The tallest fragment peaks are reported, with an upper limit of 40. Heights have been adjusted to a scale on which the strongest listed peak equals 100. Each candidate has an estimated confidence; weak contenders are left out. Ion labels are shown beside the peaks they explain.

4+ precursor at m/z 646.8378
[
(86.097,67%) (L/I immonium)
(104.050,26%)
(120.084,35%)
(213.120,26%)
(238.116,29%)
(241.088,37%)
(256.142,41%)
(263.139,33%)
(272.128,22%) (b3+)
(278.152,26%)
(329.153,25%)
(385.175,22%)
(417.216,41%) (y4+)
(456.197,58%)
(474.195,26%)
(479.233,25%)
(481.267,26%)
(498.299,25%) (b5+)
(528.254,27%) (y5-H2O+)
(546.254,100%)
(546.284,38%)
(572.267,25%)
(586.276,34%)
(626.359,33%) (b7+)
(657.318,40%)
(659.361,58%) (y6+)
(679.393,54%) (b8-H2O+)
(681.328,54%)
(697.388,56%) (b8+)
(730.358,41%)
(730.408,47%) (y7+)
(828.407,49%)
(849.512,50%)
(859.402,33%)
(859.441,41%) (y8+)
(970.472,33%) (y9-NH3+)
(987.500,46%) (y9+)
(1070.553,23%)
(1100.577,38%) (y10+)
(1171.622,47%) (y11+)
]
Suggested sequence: PSSLLGAAMPASTSAAALQEALENAGR (0.90)
Calculated monoisotopic mass: 2583.2963 Da; Precursor mass error: +10.0 ppm; Backbone bonds with an ion: 11 of 26; Source protein: Nuclear pore complex protein Nup155 (NUP155, O75694); Protein's organism: Homo sapiens; Order taken from the database: P1-S3, G6-A7, M9-A16, L22-E23, N24-R27

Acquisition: Derived from Homo sapiens. The sample: material: induced pluripotent stem cells; strain: 32R1-P32. Digestion: trypsin. Spectrometer: TripleTOF 5600.